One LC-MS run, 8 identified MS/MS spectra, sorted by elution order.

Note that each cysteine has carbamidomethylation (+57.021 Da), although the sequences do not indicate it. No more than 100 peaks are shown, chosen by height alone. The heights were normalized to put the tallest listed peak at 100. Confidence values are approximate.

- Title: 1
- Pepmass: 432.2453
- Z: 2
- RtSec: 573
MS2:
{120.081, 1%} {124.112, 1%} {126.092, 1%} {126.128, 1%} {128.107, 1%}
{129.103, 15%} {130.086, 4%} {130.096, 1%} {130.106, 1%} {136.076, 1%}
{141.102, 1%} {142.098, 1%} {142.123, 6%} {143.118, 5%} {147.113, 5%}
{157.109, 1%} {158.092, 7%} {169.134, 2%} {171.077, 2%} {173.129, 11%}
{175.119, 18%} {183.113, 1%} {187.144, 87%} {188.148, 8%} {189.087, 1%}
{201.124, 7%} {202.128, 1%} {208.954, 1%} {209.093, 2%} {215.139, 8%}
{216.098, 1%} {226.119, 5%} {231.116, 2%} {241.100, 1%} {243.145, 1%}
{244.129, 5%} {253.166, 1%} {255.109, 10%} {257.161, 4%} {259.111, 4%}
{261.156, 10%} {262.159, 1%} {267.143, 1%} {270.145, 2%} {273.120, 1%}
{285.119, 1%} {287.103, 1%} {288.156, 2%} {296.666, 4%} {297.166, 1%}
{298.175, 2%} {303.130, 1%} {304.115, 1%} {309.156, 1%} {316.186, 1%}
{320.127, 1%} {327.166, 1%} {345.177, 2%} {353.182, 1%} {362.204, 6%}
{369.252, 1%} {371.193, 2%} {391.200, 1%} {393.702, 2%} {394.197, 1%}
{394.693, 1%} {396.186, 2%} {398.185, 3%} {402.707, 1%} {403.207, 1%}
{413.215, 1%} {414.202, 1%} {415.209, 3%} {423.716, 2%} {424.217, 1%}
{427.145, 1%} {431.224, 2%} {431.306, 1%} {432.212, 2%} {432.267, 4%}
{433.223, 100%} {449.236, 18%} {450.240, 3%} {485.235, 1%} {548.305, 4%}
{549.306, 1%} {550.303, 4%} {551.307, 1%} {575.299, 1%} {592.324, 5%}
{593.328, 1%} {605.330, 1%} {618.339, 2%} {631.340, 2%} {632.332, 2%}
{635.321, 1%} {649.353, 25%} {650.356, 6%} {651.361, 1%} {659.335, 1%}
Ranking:
1) TITVSTNK (0.99)
Modifications: none | Share of listed intensity explained: 51% | Backbone bonds with an ion: 6 of 7 | Order taken from the database: T1-I2
Fragment assignments: 147.113 is y1 | 261.156 is y2 | 362.204 is y3 | 449.236 is y4 | 548.305 is y5 | 649.353 is y6 | 215.139 is b2 | 316.186 is b3 | 129.103 is y1-H2O | 130.086 is y1-NH3 | 243.145 is y2-H2O | 244.129 is y2-NH3 | 345.177 is y3-NH3 | 431.224 is y4-H2O | 631.340 is y6-H2O | 632.332 is y6-NH3 | 298.175 is b3-H2O | 187.144 is a2 | 171.077 is internal ST-H2O | 173.129 is internal TV-CO | 183.113 is internal TV-H2O | 189.087 is internal ST | 201.124 is internal TV | 216.098 is internal TN | 270.145 is internal TVS-H2O | 285.119 is internal STN-H2O | 288.156 is internal TVS | 303.130 is internal STN | 130.106 is y1-H2O M+1 | 188.148 is a2 M+1 | 202.128 is internal TV M+1 | 262.159 is y2 M+1 | 450.240 is y4 M+1 | 549.306 is y5 M+1 | 650.356 is y6 M+1 | 651.361 is y6 M+2

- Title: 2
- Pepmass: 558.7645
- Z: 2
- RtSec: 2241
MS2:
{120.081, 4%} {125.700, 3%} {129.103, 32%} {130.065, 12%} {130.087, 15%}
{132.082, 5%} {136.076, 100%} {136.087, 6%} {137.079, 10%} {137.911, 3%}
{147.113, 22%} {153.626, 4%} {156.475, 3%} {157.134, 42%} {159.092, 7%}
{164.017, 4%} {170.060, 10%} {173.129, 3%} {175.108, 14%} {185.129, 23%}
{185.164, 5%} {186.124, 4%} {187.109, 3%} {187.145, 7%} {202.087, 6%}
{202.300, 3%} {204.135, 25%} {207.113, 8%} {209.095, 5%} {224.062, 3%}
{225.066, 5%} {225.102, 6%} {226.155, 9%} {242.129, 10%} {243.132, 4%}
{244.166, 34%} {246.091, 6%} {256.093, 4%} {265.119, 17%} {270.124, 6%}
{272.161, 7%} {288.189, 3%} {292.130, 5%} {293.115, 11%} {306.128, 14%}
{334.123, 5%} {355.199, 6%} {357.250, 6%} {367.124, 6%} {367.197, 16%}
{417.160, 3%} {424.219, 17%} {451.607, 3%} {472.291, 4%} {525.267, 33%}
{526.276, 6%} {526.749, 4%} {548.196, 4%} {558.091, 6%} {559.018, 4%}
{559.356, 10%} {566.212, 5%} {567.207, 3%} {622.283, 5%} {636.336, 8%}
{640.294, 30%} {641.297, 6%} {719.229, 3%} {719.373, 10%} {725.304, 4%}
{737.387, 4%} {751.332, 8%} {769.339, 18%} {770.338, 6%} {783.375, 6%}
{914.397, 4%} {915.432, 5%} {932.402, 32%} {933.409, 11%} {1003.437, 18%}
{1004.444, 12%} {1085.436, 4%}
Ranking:
1) LAYEDTGYGK (0.99)
Modifications: none | Share of listed intensity explained: 60% | Backbone bonds with an ion: 9 of 9 | Order taken from the database: none
Fragment assignments: 147.113 is y1 | 204.135 is y2 | 367.197 is y3 | 424.219 is y4 | 525.267 is y5 | 640.294 is y6 | 769.339 is y7 | 932.402 is y8 | 1003.437 is y9 | 185.129 is b2 | 129.103 is y1-H2O | 130.087 is y1-NH3 | 186.124 is y2-H2O | 187.109 is y2-NH3 | 622.283 is y6-H2O | 751.332 is y7-H2O | 914.397 is y8-H2O | 157.134 is a2 | 265.119 is internal YE-CO | 293.115 is internal YE | 136.076 is imm Y | 137.079 is imm Y M+1 | 641.297 is y6 M+1 | 770.338 is y7 M+1 | 933.409 is y8 M+1 | 1004.444 is y9 M+1

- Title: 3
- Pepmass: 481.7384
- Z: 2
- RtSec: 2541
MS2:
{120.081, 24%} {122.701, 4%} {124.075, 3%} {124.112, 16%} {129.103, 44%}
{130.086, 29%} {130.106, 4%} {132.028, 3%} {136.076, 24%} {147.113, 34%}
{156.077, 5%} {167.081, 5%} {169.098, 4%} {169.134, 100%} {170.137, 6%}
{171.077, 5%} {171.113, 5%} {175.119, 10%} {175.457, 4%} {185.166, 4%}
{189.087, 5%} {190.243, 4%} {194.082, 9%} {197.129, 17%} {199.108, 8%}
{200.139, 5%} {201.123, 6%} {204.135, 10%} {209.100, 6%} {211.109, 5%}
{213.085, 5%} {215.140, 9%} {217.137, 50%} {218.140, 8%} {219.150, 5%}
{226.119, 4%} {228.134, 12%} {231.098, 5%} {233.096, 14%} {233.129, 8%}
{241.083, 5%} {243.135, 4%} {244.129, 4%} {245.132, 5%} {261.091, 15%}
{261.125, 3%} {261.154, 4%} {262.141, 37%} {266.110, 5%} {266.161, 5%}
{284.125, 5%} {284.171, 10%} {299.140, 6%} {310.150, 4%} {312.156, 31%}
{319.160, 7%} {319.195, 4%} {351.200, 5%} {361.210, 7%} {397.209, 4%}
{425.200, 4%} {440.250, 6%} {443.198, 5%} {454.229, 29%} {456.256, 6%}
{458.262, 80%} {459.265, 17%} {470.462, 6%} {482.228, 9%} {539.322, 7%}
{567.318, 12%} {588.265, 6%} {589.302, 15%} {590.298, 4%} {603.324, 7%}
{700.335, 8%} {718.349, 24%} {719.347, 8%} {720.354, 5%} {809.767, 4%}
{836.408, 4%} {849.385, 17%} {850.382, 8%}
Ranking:
1) IMEMPVDK (0.99)
Modifications: none | Share of listed intensity explained: 46% | Backbone bonds with an ion: 7 of 7 | Order taken from the database: none
Fragment assignments: 147.113 is y1 | 262.141 is y2 | 361.210 is y3 | 458.262 is y4 | 589.302 is y5 | 718.349 is y6 | 849.385 is y7 | 425.200 is y7(2+) | 245.132 is b2 | 129.103 is y1-H2O | 130.086 is y1-NH3 | 244.129 is y2-H2O | 440.250 is y4-H2O | 700.335 is y6-H2O | 217.137 is a2 | 312.156 is internal PVD | 443.198 is internal MPVD | 130.106 is y1-H2O M+1 | 218.140 is a2 M+1 | 459.265 is y4 M+1 | 719.347 is y6 M+1 | 720.354 is y6 M+2 | 850.382 is y7 M+1

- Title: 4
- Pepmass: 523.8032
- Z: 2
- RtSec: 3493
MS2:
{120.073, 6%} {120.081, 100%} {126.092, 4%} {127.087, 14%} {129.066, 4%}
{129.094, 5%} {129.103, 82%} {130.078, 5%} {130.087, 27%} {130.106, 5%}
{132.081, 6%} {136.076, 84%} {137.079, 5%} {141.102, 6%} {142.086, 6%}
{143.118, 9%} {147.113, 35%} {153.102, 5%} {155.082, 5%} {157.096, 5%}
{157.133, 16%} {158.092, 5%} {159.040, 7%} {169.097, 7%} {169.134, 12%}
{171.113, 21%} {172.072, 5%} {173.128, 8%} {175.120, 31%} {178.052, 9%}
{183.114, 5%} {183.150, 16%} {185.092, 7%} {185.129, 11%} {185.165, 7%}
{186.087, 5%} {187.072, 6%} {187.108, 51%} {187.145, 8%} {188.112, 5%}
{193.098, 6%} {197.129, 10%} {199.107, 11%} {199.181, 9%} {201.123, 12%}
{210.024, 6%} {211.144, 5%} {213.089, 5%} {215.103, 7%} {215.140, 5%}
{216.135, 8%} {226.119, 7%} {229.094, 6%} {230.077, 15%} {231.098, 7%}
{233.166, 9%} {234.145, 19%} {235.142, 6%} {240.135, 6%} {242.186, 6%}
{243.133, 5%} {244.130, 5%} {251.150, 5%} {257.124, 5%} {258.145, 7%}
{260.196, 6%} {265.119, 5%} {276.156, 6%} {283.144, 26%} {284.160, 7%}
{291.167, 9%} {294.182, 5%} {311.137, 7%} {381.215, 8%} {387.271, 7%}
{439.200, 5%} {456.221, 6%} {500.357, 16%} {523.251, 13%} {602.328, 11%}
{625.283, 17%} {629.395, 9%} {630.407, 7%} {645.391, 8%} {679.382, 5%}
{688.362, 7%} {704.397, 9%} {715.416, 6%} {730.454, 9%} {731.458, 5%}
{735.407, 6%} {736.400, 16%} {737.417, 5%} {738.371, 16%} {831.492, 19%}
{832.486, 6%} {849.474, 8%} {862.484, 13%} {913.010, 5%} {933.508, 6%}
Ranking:
1) IAFINNNIK (0.98)
Modifications: none | Share of listed intensity explained: 28% | Backbone bonds with an ion: 6 of 8 | Order taken from the database: none
Fragment assignments: 147.113 is y1 | 260.196 is y2 | 602.328 is y5 | 715.416 is y6 | 862.484 is y7 | 933.508 is y8 | 185.129 is b2 | 129.103 is y1-H2O | 130.087 is y1-NH3 | 242.186 is y2-H2O | 157.133 is a2 | 456.221 is internal INNN | 120.081 is imm F | 130.106 is y1-H2O M+1

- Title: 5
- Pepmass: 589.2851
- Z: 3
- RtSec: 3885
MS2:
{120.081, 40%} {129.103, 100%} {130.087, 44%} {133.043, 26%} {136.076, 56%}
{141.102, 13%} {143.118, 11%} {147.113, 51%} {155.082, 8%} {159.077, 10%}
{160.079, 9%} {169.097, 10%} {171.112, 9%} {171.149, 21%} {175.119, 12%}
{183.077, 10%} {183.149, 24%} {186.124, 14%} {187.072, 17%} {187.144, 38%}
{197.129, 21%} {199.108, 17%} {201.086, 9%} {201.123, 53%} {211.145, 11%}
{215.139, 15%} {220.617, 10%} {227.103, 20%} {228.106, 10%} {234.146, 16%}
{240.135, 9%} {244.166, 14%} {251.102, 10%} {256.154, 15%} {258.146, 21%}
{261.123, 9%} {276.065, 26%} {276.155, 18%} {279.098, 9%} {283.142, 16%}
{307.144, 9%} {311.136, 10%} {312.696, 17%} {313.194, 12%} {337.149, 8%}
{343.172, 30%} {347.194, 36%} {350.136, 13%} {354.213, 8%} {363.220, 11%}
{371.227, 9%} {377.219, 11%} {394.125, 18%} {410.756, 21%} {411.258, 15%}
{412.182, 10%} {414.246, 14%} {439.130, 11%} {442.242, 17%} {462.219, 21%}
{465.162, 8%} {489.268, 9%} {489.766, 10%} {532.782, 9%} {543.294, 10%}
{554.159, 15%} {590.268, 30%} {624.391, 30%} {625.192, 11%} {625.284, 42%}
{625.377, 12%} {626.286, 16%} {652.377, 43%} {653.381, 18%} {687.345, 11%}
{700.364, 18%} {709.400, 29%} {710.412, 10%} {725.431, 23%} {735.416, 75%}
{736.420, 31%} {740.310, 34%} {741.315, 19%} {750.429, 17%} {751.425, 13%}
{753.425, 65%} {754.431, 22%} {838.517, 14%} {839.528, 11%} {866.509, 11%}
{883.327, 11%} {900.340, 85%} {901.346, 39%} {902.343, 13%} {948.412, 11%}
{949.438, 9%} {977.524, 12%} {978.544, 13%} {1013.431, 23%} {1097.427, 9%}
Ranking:
1) GERVPLTICDYDAEK (0.99)
Modifications: only the fixed ones | Share of listed intensity explained: 55% | Backbone bonds with an ion: 12 of 14 | Order taken from the database: G1-E2, P5-L6
Fragment assignments: 147.113 is y1 | 276.155 is y2 | 347.194 is y3 | 462.219 is y4 | 625.284 is y5 | 740.310 is y6 | 900.340 is y7 | 1013.431 is y8 | 187.072 is b2 | 343.172 is b3 | 442.242 is b4 | 652.377 is b6 | 753.425 is b7 | 377.219 is b7(2+) | 866.509 is b8 | 129.103 is y1-H2O | 130.087 is y1-NH3 | 258.146 is y2-H2O | 735.416 is b7-H2O | 159.077 is a2 | 414.246 is a4 | 725.431 is a7 | 838.517 is a8 | 350.136 is internal YDA | 394.125 is internal DYD | 411.258 is internal VPLT | 439.130 is internal CDY | 465.162 is internal DYDA | 554.159 is internal CDYD | 133.043 is imm C(cam) | 136.076 is imm Y | 626.286 is y5 M+1 | 653.381 is b6 M+1 | 736.420 is b7-H2O M+1 | 741.315 is y6 M+1 | 754.431 is b7 M+1 | 901.346 is y7 M+1 | 902.343 is y7 M+2

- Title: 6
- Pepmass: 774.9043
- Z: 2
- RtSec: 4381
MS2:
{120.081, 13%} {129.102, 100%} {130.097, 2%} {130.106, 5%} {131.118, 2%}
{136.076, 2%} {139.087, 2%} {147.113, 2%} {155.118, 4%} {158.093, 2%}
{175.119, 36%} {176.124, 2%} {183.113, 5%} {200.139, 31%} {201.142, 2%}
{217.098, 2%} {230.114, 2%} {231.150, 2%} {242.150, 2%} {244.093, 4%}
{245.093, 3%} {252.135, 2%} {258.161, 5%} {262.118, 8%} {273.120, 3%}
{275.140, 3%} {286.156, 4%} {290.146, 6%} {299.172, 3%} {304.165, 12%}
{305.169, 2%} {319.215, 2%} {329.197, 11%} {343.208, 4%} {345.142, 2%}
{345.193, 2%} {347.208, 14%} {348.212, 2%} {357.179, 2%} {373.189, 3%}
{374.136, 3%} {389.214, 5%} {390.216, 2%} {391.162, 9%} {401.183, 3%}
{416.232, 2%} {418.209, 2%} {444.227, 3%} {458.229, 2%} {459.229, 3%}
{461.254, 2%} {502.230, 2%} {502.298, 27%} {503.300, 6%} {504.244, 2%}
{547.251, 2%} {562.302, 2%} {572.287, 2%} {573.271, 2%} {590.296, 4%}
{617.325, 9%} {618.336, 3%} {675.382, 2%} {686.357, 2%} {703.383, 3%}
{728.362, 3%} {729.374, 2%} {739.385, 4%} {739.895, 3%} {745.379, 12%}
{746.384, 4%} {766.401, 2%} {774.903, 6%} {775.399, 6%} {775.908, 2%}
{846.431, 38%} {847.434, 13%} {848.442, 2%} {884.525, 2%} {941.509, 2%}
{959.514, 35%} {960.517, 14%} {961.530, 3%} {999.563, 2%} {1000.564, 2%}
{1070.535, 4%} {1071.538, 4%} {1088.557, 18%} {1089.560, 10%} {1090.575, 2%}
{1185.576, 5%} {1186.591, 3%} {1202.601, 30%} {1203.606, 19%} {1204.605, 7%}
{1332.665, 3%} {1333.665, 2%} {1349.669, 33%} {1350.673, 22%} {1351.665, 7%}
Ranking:
1) AKFNELTQDLVDR (0.99)
Modifications: none | Share of listed intensity explained: 70% | Backbone bonds with an ion: 12 of 12 | Order taken from the database: none
Fragment assignments: 175.119 is y1 | 290.146 is y2 | 389.214 is y3 | 502.298 is y4 | 617.325 is y5 | 745.379 is y6 | 846.431 is y7 | 959.514 is y8 | 1088.557 is y9 | 1202.601 is y10 | 1349.669 is y11 | 739.385 is y12(2+) | 200.139 is b2 | 347.208 is b3 | 461.254 is b4 | 590.296 is b5 | 703.383 is b6 | 158.093 is y1-NH3 | 273.120 is y2-NH3 | 728.362 is y6-NH3 | 941.509 is y8-H2O | 1071.538 is y9-NH3 | 1185.576 is y10-NH3 | 183.113 is b2-NH3 | 329.197 is b3-H2O | 444.227 is b4-NH3 | 572.287 is b5-H2O | 573.271 is b5-NH3 | 458.229 is b8-NH3(2+) | 319.215 is a3 | 562.302 is a5 | 675.382 is a6 | 774.903 is precursor(2+) | 230.114 is internal TQ | 244.093 is internal NE | 262.118 is internal FN | 345.142 is internal TQD | 357.179 is internal NEL | 390.216 is internal KFN | 391.162 is internal FNE | 504.244 is internal FNEL | 120.081 is imm F | 176.124 is y1 M+1 | 201.142 is b2 M+1 | 348.212 is b3 M+1 | 503.300 is y4 M+1 | 746.384 is y6 M+1 | 775.399 is precursor(2+) M+1 | 775.908 is precursor(2+) M+2 | 847.434 is y7 M+1 | 848.442 is y7 M+2 | 960.517 is y8 M+1 | 1089.560 is y9 M+1 | 1203.606 is y10 M+1 | 1204.605 is y10 M+2 | 1350.673 is y11 M+1

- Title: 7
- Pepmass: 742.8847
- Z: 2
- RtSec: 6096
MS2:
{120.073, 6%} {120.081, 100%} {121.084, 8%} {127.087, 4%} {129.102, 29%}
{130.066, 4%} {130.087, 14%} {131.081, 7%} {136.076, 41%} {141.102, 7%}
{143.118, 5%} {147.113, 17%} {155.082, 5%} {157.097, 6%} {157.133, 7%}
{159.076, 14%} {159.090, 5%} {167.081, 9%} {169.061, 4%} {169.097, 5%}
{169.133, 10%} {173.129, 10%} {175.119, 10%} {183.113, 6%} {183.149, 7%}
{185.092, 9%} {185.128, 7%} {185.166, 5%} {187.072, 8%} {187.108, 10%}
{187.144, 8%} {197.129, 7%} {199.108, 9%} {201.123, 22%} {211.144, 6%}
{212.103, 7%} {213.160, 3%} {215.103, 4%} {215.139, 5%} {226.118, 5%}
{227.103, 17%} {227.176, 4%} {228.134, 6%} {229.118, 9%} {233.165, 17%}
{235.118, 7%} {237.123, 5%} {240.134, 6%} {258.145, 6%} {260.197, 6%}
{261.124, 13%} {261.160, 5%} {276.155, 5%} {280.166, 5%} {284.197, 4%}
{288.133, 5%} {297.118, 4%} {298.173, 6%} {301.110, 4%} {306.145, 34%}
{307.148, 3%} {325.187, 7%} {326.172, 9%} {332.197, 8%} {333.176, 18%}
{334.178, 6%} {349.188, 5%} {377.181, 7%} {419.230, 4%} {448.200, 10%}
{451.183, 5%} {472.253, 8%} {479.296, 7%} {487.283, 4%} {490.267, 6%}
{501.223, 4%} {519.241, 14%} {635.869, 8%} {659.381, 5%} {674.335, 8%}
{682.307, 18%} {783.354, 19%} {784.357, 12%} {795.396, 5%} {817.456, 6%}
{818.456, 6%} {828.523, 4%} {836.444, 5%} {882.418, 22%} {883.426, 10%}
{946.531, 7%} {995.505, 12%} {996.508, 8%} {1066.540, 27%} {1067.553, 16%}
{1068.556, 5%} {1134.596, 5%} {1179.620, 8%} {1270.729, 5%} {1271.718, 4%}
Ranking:
1) SAFIALVTYADGEK (0.99)
Modifications: none | Share of listed intensity explained: 62% | Backbone bonds with an ion: 12 of 13 | Order taken from the database: S1-A2
Fragment assignments: 147.113 is y1 | 276.155 is y2 | 333.176 is y3 | 448.200 is y4 | 519.241 is y5 | 682.307 is y6 | 783.354 is y7 | 882.418 is y8 | 995.505 is y9 | 1066.540 is y10 | 1179.620 is y11 | 159.076 is b2 | 306.145 is b3 | 419.230 is b4 | 490.267 is b5 | 129.102 is y1-H2O | 130.087 is y1-NH3 | 258.145 is y2-H2O | 501.223 is y5-H2O | 288.133 is b3-H2O | 472.253 is b5-H2O | 1134.596 is b11-H2O | 131.081 is a2 | 157.133 is internal IA-CO | 173.129 is internal VT-CO | 183.113 is internal VT-H2O | 185.128 is internal IA | 185.166 is internal LV-CO | 187.072 is internal AD | 201.123 is internal VT | 213.160 is internal LV | 233.165 is internal FI-CO | 261.160 is internal FI | 284.197 is internal ALV | 332.197 is internal AFI | 451.183 is internal TYAD | 120.081 is imm F | 136.076 is imm Y | 121.084 is imm F M+1 | 307.148 is b3 M+1 | 334.178 is y3 M+1 | 784.357 is y7 M+1 | 883.426 is y8 M+1 | 996.508 is y9 M+1

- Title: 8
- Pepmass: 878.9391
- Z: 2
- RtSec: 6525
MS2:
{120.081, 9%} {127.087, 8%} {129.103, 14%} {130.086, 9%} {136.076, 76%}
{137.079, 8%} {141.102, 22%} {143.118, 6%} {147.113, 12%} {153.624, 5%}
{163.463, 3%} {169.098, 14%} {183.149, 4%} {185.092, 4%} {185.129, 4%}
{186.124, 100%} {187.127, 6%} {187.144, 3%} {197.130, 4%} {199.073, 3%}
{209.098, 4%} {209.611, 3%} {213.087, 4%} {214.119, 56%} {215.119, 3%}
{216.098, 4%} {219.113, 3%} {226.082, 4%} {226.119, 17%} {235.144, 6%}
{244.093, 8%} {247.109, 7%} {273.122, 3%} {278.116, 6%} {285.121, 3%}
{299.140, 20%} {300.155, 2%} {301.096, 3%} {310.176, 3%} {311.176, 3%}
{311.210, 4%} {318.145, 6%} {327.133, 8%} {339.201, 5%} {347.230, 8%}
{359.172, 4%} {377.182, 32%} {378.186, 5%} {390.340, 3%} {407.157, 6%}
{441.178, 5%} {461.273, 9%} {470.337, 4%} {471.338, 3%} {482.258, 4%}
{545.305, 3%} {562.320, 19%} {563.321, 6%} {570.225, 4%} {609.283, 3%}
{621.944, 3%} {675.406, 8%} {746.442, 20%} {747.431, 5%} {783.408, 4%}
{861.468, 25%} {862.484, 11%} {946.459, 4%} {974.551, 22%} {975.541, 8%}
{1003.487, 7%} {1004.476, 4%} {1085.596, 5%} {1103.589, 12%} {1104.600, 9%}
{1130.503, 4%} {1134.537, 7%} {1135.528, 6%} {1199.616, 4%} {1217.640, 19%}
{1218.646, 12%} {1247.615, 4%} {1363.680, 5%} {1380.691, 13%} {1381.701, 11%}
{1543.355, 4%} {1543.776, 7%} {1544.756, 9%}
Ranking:
1) NVYYNEIDALTNSIK (0.99)
Modifications: none | Share of listed intensity explained: 69% | Backbone bonds with an ion: 12 of 14 | Order taken from the database: N1-V2, S13-I14
Fragment assignments: 147.113 is y1 | 347.230 is y3 | 461.273 is y4 | 562.320 is y5 | 675.406 is y6 | 746.442 is y7 | 861.468 is y8 | 974.551 is y9 | 1103.589 is y10 | 1217.640 is y11 | 1380.691 is y12 | 1543.776 is y13 | 214.119 is b2 | 377.182 is b3 | 129.103 is y1-H2O | 130.086 is y1-NH3 | 1085.596 is y10-H2O | 1363.680 is y12-NH3 | 359.172 is b3-H2O | 186.124 is a2 | 185.129 is internal AL | 216.098 is internal TN | 226.082 is internal NE-H2O | 244.093 is internal NE | 278.116 is internal YN | 299.140 is internal YY-CO | 300.155 is internal IDA | 327.133 is internal YY | 407.157 is internal YNE | 441.178 is internal YYN | 136.076 is imm Y | 137.079 is imm Y M+1 | 187.127 is a2 M+1 | 378.186 is b3 M+1 | 563.321 is y5 M+1 | 1104.600 is y10 M+1 | 1218.646 is y11 M+1 | 1381.701 is y12 M+1

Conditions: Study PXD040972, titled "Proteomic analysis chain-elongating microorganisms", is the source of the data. Enzyme used for proteolysis: trypsin. Spectra were acquired by HCD fragmentation; the instrument was Q Exactive.